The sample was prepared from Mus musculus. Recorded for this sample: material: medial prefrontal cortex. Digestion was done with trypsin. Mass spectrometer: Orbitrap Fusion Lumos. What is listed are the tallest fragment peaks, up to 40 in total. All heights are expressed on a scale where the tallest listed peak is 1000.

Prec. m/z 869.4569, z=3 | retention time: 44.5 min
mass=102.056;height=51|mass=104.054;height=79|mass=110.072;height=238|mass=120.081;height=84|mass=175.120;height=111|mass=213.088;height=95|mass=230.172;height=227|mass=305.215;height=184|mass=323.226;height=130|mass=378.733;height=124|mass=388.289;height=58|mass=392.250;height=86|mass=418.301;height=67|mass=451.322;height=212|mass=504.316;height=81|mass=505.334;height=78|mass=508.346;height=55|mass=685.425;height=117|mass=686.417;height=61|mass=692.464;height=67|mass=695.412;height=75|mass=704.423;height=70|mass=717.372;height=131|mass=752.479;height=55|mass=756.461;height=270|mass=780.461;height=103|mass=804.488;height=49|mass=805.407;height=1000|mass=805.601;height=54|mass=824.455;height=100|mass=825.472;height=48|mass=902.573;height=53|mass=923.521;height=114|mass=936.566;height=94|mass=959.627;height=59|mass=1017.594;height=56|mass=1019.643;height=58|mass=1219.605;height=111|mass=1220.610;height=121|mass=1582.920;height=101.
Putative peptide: (tmtpro)-AQLSVVDPDSAPGEIEYEVQR
Probability correct: 90%
Chemical formula: C107[13C]7H181N27[15N]2O40 | Precursor error: +11.2 ppm | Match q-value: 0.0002 | Stretches of unproven order: A1-Q2, L3-S4, P8-A11, P12-Q20
Fragment assignments:
* 102.056 = immonium E
* 175.120 = y1
* 305.215 = cleaved tag
* 504.316 = b2
* 686.417 = b4-H2O
* 704.423 = b4
* 902.573 = b6
* 1017.594 = b7
* 1219.605 = y10
* 1220.610 = y10 iso1